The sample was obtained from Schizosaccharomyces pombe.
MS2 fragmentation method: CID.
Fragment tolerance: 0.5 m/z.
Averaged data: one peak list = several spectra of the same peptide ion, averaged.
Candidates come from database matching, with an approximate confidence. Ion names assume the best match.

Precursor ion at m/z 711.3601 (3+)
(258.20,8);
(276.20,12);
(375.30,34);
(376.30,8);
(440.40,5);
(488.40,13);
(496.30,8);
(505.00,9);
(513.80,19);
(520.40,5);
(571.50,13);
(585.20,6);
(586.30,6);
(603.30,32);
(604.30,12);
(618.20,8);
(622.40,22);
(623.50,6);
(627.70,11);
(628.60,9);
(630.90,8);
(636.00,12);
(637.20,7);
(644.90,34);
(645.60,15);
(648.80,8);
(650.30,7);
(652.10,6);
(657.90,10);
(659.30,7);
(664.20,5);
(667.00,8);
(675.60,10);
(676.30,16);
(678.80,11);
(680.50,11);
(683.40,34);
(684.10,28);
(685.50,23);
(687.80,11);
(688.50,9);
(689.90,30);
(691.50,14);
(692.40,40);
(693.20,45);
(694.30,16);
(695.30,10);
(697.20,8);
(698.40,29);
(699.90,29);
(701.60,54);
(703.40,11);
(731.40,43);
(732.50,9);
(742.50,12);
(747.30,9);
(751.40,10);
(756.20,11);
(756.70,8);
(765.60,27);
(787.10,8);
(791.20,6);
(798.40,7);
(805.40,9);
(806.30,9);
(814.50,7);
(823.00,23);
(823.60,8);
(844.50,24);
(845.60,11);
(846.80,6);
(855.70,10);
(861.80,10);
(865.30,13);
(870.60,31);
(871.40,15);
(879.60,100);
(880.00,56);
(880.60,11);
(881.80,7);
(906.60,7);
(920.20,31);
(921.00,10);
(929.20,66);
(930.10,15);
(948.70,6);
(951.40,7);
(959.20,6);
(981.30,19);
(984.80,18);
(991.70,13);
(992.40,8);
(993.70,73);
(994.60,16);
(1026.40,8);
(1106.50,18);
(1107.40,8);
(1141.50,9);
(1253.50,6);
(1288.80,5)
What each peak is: 276.20 y2 +EK | 375.30 y3 +V | 488.40 y4 +I | 603.30 y5 +D | 731.40 y6 +Q | 844.50 y7 +L | 991.70 y8 +F | 496.30 y8(2+) | 627.70 y10(2+) +FD | 691.50 y11(2+) +Q | 756.20 y12(2+) +E | 805.40 y13(2+) +V | 622.40 b6 | 751.40 b7 +E | 440.40 b8(2+) +Q | 1026.40 b9 +F | 513.80 b9(2+) | 1141.50 b10 +D | 571.50 b10(2+) | 644.90 b11(2+) +F | 701.60 b12(2+) +L | 765.60 b13(2+) +Q | 823.00 b14(2+) +D | 879.60 b15(2+) +I | 929.20 b16(2+) +V | 993.70 b17(2+) +E | 258.20 y2-18 | 586.30 y5-17 | 636.00 b11-18(2+) | 692.40 b12-18(2+) | 870.60 b15-18(2+) | 920.20 b16-18(2+) | 604.30 y5 M+1 | 623.50 b6 M+1 | 732.50 y6 M+1 | 845.60 y7 M+1
Peptide call: HAVQSVEQFDFLQDIVEK [0.99]
Modified residues: none
Molecular formula: C96H146N24O31
Calculated monoisotopic mass: 2131.0586 Da
Matched intensity: 51%
Bonds covered: 13 of 17
Protein: Transcription regulator complex subunit bur6 (bur6, Q10315)
Organism: Schizosaccharomyces pombe
Order taken from the database: H1-S5